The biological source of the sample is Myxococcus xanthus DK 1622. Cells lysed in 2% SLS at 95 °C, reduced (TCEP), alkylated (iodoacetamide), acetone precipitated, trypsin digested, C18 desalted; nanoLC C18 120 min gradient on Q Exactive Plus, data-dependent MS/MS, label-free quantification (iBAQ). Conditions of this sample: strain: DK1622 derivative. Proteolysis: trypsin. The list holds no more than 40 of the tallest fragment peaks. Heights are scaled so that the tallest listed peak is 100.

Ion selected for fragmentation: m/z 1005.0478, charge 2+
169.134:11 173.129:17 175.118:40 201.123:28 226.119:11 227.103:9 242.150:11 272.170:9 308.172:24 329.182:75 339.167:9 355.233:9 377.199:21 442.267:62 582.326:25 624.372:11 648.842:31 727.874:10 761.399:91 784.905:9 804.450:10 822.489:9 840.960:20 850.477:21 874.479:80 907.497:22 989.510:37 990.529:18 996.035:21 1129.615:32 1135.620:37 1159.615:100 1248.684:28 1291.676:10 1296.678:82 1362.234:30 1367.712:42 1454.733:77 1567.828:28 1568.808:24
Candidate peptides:
* SLQLLSAHGIDIPSTVMAR (firm, 99%)
Molecular formula: C87H149N25O27S | Explained intensity: 83% | Bond coverage: 13 of 18 | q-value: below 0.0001 | Protein match: Alpha-L-glutamate ligases, RimK family (MXAN_3061, Q1D7V4) | Protein positions: 103-121 | Species: Myxococcus xanthus | Order not shown by the fragments: S1-L2, P13-V16, M17-A18
Fragment ions: a2 (173.129), y1 (175.118), b2 (201.123), internal LQ (242.150), internal HGI (308.172), b3 (329.182), internal LQL (355.233), y3 (377.199), b4 (442.267), b6-H2O (624.372), y12^2 (648.842), y14^2 (727.874), y7 (761.399), a8 (822.489), y16^2 (840.960), b8 (850.477), y8 (874.479), b9 (907.497), y9 (989.510), parent-H2O^2 (996.035), b11 (1135.620), y11 (1159.615), b12 (1248.684), y12 (1296.678), y13 (1367.712), y14 (1454.733), y15 (1567.828)